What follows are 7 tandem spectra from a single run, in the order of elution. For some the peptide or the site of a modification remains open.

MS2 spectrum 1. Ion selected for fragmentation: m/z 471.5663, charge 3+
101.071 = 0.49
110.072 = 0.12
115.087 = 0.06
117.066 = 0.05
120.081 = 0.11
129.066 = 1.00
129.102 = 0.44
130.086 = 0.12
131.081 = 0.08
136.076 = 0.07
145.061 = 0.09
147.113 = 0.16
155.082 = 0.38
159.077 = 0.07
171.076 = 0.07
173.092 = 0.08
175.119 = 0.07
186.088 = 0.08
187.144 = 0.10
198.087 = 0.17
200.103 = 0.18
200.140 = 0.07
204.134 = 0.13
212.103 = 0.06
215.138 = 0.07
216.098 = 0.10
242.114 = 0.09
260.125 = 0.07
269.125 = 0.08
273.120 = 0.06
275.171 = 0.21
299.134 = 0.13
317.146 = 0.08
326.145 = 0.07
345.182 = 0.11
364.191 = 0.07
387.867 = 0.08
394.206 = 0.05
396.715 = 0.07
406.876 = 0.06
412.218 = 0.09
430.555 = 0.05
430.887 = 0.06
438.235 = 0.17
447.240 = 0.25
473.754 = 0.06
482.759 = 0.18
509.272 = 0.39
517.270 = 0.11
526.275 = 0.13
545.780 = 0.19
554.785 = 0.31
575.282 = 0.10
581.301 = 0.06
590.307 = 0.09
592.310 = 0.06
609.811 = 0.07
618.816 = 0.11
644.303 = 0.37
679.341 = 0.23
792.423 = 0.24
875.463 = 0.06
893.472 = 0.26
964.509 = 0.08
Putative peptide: AGAGSATLSM[+57.0215]AYAGK
How sure: 40%
Not ruled out: [+57.0215]-AGAGSATLSMAYAGK (confidence 5%)
Peak annotations (best match):
147.113 → y1
204.134 → y2
275.171 → y3
438.235 → y4
509.272 → y5
129.066 → b2
200.103 → b3
129.102 → y1-18
130.086 → y1-17
326.145 → b5-18
101.071 → a2
186.088 → internal-GAG
198.087 → internal-AGS-18
216.098 → internal-AGS
242.114 → internal-SAT-18
260.125 → internal-SAT
273.120 → internal-GAGS
317.146 → internal-GSAT
136.076 → imm Y

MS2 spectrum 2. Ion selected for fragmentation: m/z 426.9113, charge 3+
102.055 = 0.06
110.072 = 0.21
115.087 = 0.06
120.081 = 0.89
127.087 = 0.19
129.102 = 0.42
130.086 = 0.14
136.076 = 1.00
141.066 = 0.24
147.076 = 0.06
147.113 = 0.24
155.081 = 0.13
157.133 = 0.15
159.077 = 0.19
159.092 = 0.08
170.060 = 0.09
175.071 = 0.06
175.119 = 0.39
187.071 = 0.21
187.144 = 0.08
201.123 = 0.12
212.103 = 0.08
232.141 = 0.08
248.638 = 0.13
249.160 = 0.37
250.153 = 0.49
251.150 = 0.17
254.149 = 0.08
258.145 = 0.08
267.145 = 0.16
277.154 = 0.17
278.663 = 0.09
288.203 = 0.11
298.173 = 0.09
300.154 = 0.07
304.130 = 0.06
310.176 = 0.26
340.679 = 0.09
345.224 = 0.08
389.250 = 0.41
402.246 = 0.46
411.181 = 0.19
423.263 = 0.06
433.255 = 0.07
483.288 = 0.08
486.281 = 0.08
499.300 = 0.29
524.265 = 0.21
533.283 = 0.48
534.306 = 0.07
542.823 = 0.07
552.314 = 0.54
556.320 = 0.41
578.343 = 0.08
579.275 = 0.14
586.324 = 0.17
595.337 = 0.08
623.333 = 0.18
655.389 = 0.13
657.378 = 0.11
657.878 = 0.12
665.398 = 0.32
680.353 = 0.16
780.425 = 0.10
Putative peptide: LHC[+57.0215]LVVGPGLGR at M+1
How sure: 99%
Mods: carbamidomethylation on C3
Elemental formula: C56H96N18O14S
Explained intensity: 28%
Backbone bonds with an ion: 10 of 11
Peak annotations:
175.119 → y1
232.141 → y2
345.224 → y3
402.246 → y4
499.300 → y5
250.153 → y5(2+)
556.320 → y6
278.663 → y6(2+)
655.389 → y7
251.150 → b2
411.181 → b3
524.265 → b4
623.333 → b5
595.337 → a5
212.103 → internal-GPG
254.149 → internal-VGP
110.072 → imm H

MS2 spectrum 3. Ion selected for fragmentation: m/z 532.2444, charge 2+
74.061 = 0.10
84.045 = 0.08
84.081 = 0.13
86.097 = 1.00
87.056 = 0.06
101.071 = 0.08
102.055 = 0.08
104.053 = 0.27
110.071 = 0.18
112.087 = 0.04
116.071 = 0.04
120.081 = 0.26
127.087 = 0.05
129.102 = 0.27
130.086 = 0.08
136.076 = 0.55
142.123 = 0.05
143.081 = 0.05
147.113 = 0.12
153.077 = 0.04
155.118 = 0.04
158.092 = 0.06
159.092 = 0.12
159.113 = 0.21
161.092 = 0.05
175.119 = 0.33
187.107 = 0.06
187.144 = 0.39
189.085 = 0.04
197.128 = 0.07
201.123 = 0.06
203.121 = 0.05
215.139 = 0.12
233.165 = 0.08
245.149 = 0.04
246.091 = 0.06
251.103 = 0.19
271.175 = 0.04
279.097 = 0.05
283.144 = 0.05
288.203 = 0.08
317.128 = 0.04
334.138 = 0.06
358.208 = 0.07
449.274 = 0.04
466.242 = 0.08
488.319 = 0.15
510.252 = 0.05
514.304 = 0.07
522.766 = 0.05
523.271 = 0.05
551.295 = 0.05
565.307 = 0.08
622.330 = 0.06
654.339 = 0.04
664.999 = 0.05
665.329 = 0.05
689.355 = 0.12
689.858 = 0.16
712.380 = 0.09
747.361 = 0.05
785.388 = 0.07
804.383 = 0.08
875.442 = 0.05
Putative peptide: none found

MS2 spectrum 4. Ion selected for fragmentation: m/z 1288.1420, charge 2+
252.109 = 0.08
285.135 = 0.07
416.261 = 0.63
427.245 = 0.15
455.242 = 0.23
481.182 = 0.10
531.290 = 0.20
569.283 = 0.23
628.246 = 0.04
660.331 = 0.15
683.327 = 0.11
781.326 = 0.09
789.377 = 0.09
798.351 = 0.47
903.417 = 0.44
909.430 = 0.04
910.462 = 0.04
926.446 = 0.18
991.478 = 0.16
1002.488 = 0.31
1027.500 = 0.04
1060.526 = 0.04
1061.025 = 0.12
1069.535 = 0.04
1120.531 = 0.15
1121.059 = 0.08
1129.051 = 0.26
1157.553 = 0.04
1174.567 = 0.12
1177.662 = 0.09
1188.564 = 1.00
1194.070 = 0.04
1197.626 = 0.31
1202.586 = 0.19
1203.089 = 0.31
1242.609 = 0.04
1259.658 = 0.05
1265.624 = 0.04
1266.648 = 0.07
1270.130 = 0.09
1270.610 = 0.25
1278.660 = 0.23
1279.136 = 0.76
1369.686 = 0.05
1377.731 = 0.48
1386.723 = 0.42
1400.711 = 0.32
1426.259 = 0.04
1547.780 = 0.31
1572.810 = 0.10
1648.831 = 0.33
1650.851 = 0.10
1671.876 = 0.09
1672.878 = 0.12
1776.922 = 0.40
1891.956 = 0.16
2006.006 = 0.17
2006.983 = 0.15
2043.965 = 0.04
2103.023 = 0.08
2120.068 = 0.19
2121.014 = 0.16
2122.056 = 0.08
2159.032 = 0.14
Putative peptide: GIFHNNDKTFLVWVNEEDQLR at M+1
How sure: 99%
Mods: none
Elemental formula: C116H172N32O35
Explained intensity: 81%
Backbone bonds with an ion: 16 of 20
Peak annotations:
416.261 → y3
531.290 → y4
660.331 → y5
789.377 → y6
903.417 → y7
1002.488 → y8
1188.564 → y9
1400.711 → y11
1547.780 → y12
1648.831 → y13
1776.922 → y14
1891.956 → y15
2006.006 → y16
2120.068 → y17
1060.526 → y17(2+)
1129.051 → y18(2+)
1202.586 → y19(2+)
455.242 → b4
569.283 → b5
683.327 → b6
798.351 → b7
926.446 → b8
1027.500 → b9
1174.567 → b10
1386.723 → b12
1572.810 → b13
1671.876 → b14
2043.965 → b17
2159.032 → b18
2103.023 → y17-17
1120.531 → y18-17(2+)
1194.070 → y19-17(2+)
781.326 → b7-17
909.430 → b8-17
1157.553 → b10-17
1270.610 → b11-17
1369.686 → b12-17
427.245 → a4
1279.136 → precursor-17(2+)
252.109 → internal-HN
285.135 → internal-FH
481.182 → internal-HNND
1061.025 → y17(2+) 13C
1203.089 → y19(2+) 13C
1672.878 → b14 13C

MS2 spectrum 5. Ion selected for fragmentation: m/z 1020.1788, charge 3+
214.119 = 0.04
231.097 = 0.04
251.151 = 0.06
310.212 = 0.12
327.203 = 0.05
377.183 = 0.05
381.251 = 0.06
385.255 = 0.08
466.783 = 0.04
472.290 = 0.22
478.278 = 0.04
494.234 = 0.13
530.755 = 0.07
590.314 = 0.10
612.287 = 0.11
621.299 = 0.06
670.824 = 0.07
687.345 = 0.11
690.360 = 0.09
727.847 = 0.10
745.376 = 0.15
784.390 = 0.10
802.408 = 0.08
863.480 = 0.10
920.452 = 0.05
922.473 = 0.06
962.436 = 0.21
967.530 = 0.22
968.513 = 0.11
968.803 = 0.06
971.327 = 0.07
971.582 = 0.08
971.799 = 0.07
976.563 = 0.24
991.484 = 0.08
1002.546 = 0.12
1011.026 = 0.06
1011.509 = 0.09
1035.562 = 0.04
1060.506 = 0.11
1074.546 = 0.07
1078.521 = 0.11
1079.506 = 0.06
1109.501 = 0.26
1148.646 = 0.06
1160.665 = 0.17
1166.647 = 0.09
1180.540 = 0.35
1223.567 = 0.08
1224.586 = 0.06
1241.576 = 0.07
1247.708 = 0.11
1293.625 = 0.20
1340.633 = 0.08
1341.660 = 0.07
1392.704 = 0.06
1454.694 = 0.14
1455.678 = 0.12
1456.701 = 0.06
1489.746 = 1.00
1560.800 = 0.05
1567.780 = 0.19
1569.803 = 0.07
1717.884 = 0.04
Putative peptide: IDHQPVTEASYVNIPVIAFC[+57.0215]NTDSPLR at M+2
How sure: 99%
Mods: carbamidomethylation on C20
Elemental formula: C135H210N36O43S
Explained intensity: 63%
Backbone bonds with an ion: 17 of 26
Peak annotations:
385.255 → y3
472.290 → y4
802.408 → y7
962.436 → y8
1109.501 → y9
1180.540 → y10
1293.625 → y11
1392.704 → y12
1489.746 → y13
745.376 → y13(2+)
494.234 → b4
690.360 → b6
920.452 → b8
991.484 → b9
1078.521 → b10
1241.576 → b11
621.299 → b11(2+)
1340.633 → b12
670.824 → b12(2+)
1454.694 → b13
727.847 → b13(2+)
1567.780 → b14
784.390 → b14(2+)
1060.506 → b10-18
530.755 → b10-18(2+)
1223.567 → b11-18
612.287 → b11-18(2+)
214.119 → internal-VN
231.097 → internal-TE
310.212 → internal-IPV
327.203 → internal-VNI
377.183 → internal-YVN
381.251 → internal-PVIA

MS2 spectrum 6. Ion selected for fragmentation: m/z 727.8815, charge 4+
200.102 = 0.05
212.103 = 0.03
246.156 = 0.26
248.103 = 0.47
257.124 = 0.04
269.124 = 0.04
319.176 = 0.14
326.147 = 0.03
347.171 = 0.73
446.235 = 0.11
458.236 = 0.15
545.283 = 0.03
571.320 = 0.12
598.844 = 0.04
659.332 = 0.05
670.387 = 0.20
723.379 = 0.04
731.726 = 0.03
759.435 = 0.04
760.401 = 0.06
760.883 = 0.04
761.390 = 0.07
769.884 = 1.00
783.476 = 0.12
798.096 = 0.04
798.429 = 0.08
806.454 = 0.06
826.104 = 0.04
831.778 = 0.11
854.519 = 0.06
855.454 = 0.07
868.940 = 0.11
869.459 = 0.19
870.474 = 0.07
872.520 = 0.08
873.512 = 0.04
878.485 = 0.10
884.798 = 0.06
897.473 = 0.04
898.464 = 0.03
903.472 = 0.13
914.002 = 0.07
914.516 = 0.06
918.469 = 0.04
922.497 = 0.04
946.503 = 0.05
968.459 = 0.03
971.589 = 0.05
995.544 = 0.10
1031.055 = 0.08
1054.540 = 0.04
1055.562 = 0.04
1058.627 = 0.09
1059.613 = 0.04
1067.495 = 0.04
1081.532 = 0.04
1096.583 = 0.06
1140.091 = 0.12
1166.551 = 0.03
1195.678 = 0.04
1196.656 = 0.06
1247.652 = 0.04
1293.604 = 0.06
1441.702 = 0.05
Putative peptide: AGAGSATLSMAYAGKEFVHSVIEALNGKK at M+1
How sure: 99%
Mods: none
Elemental formula: C128H207N35O40S
Explained intensity: 24%
Backbone bonds with an ion: 16 of 28
Peak annotations:
759.435 → y7
872.520 → y8
971.589 → y9
1058.627 → y10
1195.678 → y11
878.485 → y16(2+)
914.002 → y17(2+)
995.544 → y18(2+)
1031.055 → y19(2+)
1096.583 → y20(2+)
1140.091 → y21(2+)
760.401 → y21(3+)
798.096 → y22(3+)
831.778 → y23(3+)
855.454 → y24(3+)
903.472 → y26(3+)
200.102 → b3
257.124 → b4
854.519 → y8-18
326.147 → b5-18
1166.551 → b24-17(2+)
723.379 → precursor-17(4+)
798.429 → y22(3+) 13C

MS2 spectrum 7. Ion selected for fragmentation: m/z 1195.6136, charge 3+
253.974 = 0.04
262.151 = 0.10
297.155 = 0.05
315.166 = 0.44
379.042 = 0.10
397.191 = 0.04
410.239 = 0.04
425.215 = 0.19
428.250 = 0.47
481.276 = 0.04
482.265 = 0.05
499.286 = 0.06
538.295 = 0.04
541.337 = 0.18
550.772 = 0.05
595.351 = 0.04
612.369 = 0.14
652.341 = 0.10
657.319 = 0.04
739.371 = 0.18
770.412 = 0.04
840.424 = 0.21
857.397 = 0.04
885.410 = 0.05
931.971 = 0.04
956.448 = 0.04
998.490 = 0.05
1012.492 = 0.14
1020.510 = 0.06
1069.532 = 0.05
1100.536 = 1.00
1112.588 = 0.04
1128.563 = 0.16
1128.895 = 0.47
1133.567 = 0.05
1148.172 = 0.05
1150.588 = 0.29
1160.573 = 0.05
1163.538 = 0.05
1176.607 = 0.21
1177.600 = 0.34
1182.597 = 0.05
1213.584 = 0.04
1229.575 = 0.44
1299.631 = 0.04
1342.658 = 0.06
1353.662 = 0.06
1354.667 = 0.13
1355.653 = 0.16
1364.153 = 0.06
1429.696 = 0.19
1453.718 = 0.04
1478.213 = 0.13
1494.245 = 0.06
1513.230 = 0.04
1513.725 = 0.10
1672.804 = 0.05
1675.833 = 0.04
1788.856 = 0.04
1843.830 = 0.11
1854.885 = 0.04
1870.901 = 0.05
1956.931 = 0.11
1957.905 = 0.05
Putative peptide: NSLLIAPM[+15.9949]PTASTAQILGNNESIEPYTSNIYSR at M+3
How sure: 45%
Not ruled out: NSLLIAPM[+15.9949]PTASTAQ[+0.9840]ILGNNESIEPYTSNIYSR at M+2 (confidence 30%); NSLLIAPM[+15.9949]PTASTAQILGN[+0.9840]NESIEPYTSNIYSR at M+2 (confidence 5%)
Peak annotations (best match):
262.151 → y2
425.215 → y3
538.295 → y4
652.341 → y5
739.371 → y6
840.424 → y7
1100.536 → y9
550.772 → y9(2+)
1229.575 → y10
1342.658 → y11
1429.696 → y12
1672.804 → y14
1843.830 → y16
1956.931 → y17
315.166 → b3
428.250 → b4
541.337 → b5
612.369 → b6
885.410 → y15-17(2+)
1354.667 → y25-18(2+)
297.155 → b3-18
410.239 → b4-18
595.351 → b6-17

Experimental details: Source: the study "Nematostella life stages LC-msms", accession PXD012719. This sample is of Nematostella vectensis origin. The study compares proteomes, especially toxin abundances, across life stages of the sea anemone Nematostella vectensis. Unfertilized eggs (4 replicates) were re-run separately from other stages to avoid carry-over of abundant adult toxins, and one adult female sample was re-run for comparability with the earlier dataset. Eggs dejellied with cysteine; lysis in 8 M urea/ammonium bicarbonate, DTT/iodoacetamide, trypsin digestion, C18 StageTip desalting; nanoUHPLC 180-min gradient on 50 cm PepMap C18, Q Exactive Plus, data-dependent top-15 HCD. Cleavage enzyme: trypsin. The peptide ions were fragmented by HCD.